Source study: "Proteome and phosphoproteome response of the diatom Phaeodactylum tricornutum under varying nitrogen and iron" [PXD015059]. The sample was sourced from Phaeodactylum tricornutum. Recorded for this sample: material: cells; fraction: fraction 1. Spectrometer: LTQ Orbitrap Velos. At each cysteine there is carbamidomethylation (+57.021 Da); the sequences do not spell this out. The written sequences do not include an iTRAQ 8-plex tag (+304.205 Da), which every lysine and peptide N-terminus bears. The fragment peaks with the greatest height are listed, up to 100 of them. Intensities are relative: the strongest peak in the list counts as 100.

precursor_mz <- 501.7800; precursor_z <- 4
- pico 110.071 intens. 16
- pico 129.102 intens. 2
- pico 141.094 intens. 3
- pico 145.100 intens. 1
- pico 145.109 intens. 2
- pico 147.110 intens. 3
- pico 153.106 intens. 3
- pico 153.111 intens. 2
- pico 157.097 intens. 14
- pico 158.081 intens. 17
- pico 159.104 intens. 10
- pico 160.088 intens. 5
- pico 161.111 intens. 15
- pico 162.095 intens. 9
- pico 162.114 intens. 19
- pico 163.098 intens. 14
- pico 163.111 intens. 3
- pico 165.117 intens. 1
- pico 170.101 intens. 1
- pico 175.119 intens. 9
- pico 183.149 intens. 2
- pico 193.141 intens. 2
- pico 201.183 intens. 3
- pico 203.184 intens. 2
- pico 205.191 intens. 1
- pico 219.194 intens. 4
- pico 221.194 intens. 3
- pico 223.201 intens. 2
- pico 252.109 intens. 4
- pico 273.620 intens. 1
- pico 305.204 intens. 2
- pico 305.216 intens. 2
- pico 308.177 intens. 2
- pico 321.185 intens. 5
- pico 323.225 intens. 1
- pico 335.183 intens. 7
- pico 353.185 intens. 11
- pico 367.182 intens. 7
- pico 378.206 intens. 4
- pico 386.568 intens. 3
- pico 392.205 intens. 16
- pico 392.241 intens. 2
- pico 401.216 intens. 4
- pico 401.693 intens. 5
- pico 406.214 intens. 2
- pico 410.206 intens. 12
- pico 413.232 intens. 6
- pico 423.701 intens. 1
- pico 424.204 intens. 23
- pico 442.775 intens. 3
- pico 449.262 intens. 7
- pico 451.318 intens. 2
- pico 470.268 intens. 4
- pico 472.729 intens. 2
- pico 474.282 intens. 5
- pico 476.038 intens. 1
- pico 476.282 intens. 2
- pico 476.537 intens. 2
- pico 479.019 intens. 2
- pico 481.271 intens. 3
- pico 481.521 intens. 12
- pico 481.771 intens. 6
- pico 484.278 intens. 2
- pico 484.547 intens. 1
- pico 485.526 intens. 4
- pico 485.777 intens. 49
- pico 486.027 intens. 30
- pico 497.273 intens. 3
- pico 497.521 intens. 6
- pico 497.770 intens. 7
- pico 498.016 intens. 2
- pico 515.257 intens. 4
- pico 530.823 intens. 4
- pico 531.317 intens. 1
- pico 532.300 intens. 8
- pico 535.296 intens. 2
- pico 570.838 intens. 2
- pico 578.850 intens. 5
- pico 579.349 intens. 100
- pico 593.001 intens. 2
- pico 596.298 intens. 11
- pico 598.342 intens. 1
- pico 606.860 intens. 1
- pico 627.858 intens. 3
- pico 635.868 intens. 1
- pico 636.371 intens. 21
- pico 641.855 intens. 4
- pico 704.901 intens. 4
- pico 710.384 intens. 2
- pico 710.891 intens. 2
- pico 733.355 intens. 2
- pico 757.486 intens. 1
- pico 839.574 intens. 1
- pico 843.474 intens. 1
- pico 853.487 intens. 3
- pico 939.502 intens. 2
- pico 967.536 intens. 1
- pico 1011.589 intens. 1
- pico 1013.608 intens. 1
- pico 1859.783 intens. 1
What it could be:
1. SGM(ox)HNPLKNPER [high, 99%]
Mods: oxidation on M3
Chemical formula: C71[13C]14H142N26[15N]2O25S
Calculated monoisotopic mass: 2003.0832 Da
Fragment matches: 175.119 is y1, 401.216 is y3, 515.257 is y4, 474.282 is y5 2+, 530.823 is y6 2+, 579.349 is y7 2+, 386.568 is y7 3+, 636.371 is y8 2+, 704.901 is y9 2+, 470.268 is y9 3+, 392.241 is b1, 449.262 is b2, 596.298 is b3, 733.355 is b4, 367.182 is b4 2+, 424.204 is b5 2+, 472.729 is b6 2+, 497.273 is b8 3+, 535.296 is b9 3+, 570.838 is y7-NH3 2+, 627.858 is y8-NH3 2+, 532.300 is b3-CH4SO, 485.777 is p-CH4SO 4+, 497.521 is p-NH3 4+, 757.486 is NPLK internal, 110.071 is H immonium, 305.216 is tag ion, 486.027 is p-CH4SO 4+ isotope, 497.770 is p-NH3 4+ isotope, 498.016 is p-NH3 4+ 2nd isotope, 531.317 is y6 2+ isotope